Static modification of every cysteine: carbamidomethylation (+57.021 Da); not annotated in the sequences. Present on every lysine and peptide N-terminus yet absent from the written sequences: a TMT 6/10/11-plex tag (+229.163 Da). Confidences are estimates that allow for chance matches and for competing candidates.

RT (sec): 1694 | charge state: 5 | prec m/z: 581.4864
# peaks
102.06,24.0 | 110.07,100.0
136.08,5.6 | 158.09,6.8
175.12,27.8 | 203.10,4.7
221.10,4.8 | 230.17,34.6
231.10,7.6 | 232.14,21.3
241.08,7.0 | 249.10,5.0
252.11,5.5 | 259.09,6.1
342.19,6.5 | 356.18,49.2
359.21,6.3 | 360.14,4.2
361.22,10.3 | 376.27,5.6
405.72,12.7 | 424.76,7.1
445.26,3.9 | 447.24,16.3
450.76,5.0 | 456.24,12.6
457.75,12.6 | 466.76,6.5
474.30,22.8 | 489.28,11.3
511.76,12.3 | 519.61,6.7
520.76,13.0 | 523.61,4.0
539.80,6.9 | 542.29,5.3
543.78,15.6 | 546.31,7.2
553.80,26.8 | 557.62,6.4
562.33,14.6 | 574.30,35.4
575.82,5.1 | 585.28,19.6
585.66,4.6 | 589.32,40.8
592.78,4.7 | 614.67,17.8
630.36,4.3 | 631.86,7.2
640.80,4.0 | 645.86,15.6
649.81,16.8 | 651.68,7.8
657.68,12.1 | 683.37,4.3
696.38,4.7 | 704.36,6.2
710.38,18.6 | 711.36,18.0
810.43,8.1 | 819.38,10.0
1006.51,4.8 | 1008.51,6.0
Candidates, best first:
- CTKEEAIEHNYGGHDDDLSVR (prob. 99%)
Elemental formula: C116[13C]8H193N33[15N]2O43S
Precursor mass error: +1.2 ppm
Intensity explained: 46%
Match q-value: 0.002
Protein: Ubiquitin carboxyl-terminal hydrolase 7 (Usp7, Q6A4J8)
Location: 489-509
Neutral mass: 2902.396 Da
Peaks accounted for: imm(E) = 102.06, imm(H) = 110.07, imm(Y) = 136.08, y1-NH3 = 158.09, y1 = 175.12, tag ion = 230.17, internal-GGH = 252.11, y3 = 361.22, b3 2+ = 424.76, y4 = 474.30, b4 2+ = 489.28, b9 3+ = 519.61, b5 2+ = 553.80, b10 3+ = 557.62, b6 2+ = 589.32, b7 2+ = 645.86, y6 = 704.36, b8 2+ = 710.38, y7 = 819.38

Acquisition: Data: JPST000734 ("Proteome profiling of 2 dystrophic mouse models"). Organism of origin: Mus musculus. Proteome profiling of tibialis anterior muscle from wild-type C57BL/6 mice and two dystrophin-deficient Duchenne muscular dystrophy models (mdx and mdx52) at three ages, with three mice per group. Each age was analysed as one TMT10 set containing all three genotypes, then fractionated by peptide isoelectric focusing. Sample conditions: strain: C57BL/6 background; material: tibialis anterior muscle; health: mixed: healthy and Duchenne muscular dystrophy models; multiplexed genotypes: wild type, mdx, mdx52 (3 mice each); fraction: IEF fraction 51. Proteins were subjected to digestion with trypsin. The measurements used Q Exactive as the mass spectrometer and HCD for fragmentation.